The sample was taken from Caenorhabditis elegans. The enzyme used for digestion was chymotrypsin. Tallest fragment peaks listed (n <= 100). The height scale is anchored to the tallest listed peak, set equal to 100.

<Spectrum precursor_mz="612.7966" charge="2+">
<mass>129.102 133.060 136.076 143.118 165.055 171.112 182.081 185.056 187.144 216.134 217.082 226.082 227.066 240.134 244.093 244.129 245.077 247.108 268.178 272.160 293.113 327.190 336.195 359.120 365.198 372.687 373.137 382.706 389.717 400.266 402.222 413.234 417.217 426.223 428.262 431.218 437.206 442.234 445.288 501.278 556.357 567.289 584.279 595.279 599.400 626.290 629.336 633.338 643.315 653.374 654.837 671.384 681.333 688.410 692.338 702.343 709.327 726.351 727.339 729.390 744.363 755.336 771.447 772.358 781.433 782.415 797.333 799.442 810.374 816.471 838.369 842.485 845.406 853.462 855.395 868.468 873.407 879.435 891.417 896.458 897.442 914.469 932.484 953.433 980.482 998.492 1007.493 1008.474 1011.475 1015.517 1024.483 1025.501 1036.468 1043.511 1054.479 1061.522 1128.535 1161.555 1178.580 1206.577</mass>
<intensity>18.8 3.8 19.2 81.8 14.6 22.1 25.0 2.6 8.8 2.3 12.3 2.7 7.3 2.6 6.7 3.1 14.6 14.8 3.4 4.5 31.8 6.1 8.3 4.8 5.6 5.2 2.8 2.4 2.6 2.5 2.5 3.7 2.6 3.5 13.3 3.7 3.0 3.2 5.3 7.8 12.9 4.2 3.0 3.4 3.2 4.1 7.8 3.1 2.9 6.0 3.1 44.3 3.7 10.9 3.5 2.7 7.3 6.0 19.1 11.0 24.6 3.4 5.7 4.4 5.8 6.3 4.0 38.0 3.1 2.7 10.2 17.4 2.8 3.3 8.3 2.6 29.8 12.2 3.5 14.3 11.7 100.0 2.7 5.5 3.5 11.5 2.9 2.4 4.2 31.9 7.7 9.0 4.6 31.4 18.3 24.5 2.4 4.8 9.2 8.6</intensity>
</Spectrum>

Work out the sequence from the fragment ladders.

The precursor at m/z 612.7966, charge 2+, has a neutral mass of 1223.579 Da.

y ions, from the C-terminus, starting at water plus a proton (19.018):
y1 182.081: +163.063 = Y
y(n) 797.333: +615.252 = a gap, not read here
y(n) 953.433: +156.100 = R
y(n) 1054.479: +101.046 = T
Gap from the last y ion to MH+: 170.11 = perhaps A + V, or G + L/I (order unknown)

b series | from N-terminus | start H+ (1.007):
b2 171.112: +170.105 = perhaps A + V, or G + L/I (order unknown)
b3 272.160: +101.048 = T
b4 428.262: +156.102 = R
b5 556.357: +128.095 = K
b6 671.384: +115.027 = D
b7 799.442: +128.058 = Q
b8 914.469: +115.027 = D
b9 1043.511: +129.042 = E
Gap between the last b ion and the whole peptide (MH+, less water): 163.06 = Y

From these steps alone: (170.105 Da)TRKDQDEY.

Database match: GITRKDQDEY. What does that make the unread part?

GI weighs 170.106, for the gap of 170.105.
Peptide mass: 1223.578 Da (calculated).

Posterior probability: 99%
Identified fragments: y1 182.08, y6 797.33, y7 953.43, y8 1054.48, b2 171.11, b3 272.16, b4 428.26, b5 556.36, b6 671.38, b6²⁺ 336.20, b7 799.44, b8 914.47, b9 1043.51, y2-H2O 293.11, y8-H2O 1036.47, b6-H2O 653.37, b6-H2O²⁺ 327.19, b7-H2O 781.43, b7-NH3 782.42, b8-H2O 896.46, b8-NH3 897.44, b9-H2O 1025.50, a2 143.12, a4 400.27, a7 771.45, a9 1015.52, KD-CO internal 216.13, DE-CO internal 217.08, DE-H2O internal 227.07, DQ internal 244.09, KD internal 244.13, DE internal 245.08, DQD internal 359.12, QDE internal 373.14, TRKD internal 501.28, imm Y 136.08